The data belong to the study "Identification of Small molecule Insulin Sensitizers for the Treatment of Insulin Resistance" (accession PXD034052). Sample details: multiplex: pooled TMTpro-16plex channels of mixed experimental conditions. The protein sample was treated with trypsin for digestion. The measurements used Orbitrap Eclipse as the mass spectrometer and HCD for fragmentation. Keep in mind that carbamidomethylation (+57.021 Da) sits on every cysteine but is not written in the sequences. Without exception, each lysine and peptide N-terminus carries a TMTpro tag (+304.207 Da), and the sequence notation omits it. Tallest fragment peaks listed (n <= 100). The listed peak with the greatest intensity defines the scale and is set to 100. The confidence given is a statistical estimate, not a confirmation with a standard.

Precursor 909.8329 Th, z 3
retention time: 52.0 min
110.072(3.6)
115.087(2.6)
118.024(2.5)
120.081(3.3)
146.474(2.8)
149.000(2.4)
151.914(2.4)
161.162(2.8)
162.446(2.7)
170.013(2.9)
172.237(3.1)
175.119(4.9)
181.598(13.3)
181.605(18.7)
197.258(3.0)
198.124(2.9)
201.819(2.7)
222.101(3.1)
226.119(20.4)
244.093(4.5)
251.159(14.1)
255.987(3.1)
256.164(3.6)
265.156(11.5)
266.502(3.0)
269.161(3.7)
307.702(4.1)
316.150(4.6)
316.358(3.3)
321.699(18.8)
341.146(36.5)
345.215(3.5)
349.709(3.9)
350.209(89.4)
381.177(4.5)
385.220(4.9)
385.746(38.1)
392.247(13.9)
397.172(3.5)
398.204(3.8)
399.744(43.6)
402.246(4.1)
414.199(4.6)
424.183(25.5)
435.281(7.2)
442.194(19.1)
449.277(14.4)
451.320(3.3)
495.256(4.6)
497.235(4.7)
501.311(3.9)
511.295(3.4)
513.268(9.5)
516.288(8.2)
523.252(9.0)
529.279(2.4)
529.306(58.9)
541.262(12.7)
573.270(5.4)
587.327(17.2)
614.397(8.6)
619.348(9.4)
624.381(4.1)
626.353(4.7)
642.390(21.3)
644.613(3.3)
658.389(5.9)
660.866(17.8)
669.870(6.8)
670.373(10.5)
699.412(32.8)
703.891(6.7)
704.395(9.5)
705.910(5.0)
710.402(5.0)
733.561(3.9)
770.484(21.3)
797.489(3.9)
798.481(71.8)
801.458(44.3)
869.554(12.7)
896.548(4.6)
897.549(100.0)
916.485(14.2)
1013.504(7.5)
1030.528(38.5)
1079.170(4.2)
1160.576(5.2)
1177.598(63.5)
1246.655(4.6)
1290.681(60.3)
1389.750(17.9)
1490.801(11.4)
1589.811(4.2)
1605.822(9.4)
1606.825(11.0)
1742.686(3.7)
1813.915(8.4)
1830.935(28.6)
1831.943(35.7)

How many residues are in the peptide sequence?
Its length is 22 residues.

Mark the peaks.
* 175.119 = y1
* 402.246 = y3
* 516.288 = y4
* 587.327 = y5
* 801.458 = y7
* 916.485 = y8
* 1030.528 = y9
* 1177.598 = y10
* 1290.681 = y11
* 1389.750 = y12
* 1490.801 = y13
* 1605.822 = y14
* 1830.935 = y16
* 392.247 = b1
* 529.306 = b2
* 265.156 = b2²⁺
* 642.390 = b3
* 321.699 = b3²⁺
* 699.412 = b4
* 350.209 = b4²⁺
* 798.481 = b5
* 399.744 = b5²⁺
* 897.549 = b6
* 449.277 = b6²⁺
* 619.348 = b9²⁺
* 669.870 = b10²⁺
* 385.220 = y3-NH3
* 1013.504 = y9-NH3
* 1160.576 = y10-NH3
* 1813.915 = y16-NH3
* 511.295 = b2-H2O
* 624.381 = b3-H2O
* 660.866 = b10-H2O²⁺
* 710.402 = b11-H2O²⁺
* 501.311 = a2
* 614.397 = a3
* 770.484 = a5
* 869.554 = a6
* 198.124 = PQ-CO internal
* 226.119 = PQ internal
* 244.093 = QD internal
* 256.164 = GVV internal
* 316.150 = DTV internal
* 341.146 = PQD internal
* 442.194 = PQDT internal
* 541.262 = PQDTV internal
* 110.072 = imm H
* 120.081 = imm F
* 670.373 = b10²⁺ isotope
* 1606.825 = y14 isotope
* 1831.943 = y16 isotope

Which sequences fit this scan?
{"SHIGVVPQDTVLFNDTIANNIR": 0.99}

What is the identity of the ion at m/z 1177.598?
Peak m/z 1177.598 -> y10: the last 10 residues (FNDTIANNIR), charge 1+.